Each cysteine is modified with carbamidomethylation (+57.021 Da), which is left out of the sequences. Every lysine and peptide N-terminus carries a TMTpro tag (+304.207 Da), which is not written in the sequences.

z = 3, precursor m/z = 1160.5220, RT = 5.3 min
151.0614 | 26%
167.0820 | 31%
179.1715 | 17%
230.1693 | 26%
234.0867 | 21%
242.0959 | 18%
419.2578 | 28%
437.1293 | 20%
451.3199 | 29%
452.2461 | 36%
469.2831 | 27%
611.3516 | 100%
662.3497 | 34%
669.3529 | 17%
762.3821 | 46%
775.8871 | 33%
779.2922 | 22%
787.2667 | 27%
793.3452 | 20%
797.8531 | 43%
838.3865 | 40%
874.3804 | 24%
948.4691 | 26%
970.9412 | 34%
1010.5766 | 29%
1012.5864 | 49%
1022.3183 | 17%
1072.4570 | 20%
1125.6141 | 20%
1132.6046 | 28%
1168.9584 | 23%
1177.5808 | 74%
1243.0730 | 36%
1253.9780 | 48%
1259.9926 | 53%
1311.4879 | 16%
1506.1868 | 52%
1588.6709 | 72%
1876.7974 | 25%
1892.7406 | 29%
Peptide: NNEEWTVDSCTECHCQNSVTICK
Estimated probability: 90%
Modified residues: only the fixed ones
Elemental formula: C129[13C]14H225N37[15N]4O51S4
Error: -1.9 ppm
Intensity explained: 28%
Bond coverage: 8 of 22
Protein match: Thrombospondin-1 (THBS1, P07996)
Location: 327-349
Order not fixed by the main ion series: N2-E3, E4-V7, D8-C10, T11-C13, H14-Q16, N17-I21
Ion assignments: 419.2578 b1 | 451.3199 y1 | 611.3516 y2 | 662.3497 b3 | 775.8871 y10++ | 970.9412 y13++ | 1125.6141 y7 | 1168.9584 b16-H2O++ | 1177.5808 b7

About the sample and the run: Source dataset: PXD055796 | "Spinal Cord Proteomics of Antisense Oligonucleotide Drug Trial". Sample species: Homo sapiens. Recorded for this sample: run type: fraction series; material: spinal cord tissue; extract: high-pH reversed-phase peptide fraction; fraction: 54. Protein digestion was performed with trypsin. Data were collected with HCD fragmentation on Orbitrap Astral.